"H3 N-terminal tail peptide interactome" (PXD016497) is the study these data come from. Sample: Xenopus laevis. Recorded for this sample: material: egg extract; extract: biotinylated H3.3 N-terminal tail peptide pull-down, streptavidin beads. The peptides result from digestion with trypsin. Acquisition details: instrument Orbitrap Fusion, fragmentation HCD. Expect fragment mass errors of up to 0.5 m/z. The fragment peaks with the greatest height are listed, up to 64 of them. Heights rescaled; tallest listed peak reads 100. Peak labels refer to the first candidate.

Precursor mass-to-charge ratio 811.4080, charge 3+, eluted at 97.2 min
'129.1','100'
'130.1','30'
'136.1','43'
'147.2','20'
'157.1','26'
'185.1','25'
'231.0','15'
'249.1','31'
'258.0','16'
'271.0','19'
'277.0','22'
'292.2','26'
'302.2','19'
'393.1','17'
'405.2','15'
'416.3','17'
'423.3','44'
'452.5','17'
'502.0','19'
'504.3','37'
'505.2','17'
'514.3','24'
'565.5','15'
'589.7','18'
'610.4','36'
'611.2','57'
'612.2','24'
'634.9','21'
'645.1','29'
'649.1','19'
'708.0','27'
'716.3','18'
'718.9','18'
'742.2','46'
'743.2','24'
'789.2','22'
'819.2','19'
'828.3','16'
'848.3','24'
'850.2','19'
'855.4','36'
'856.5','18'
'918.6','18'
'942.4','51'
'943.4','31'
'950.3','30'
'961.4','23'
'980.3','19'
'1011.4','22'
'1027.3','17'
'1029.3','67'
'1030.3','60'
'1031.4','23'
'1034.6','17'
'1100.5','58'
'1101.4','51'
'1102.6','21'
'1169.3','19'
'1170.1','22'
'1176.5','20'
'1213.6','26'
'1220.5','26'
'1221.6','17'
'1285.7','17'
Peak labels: 129.1 [y1-H2O]; 136.1 [Imm-Y]; 147.2 [y1]; 249.1 [a2]; 277.0 [b2]; 405.2 [b3]; 423.3 [y3]; 504.3 [b4]; 610.4 [b11++]; 611.2 [y5]; 612.2 [y5 M+1]; 742.2 [y6]; 743.2 [y6 M+1]; 789.2 [b15++ or b7]; 855.4 [y7]; 856.5 [y7 M+1]; 918.6 [b8]; 942.4 [y8]; 943.4 [y8 M+1]; 1029.3 [y9]; 1100.5 [y10]; 1213.6 [y11]
Putative IDs:
1) IYKVPSTETEALASSLMGMFEK (prob. 99%)
Chemical formula: C108H174N24O35S2; Matched intensity: 47%; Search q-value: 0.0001; Precursor neutral mass: 2431.202 Da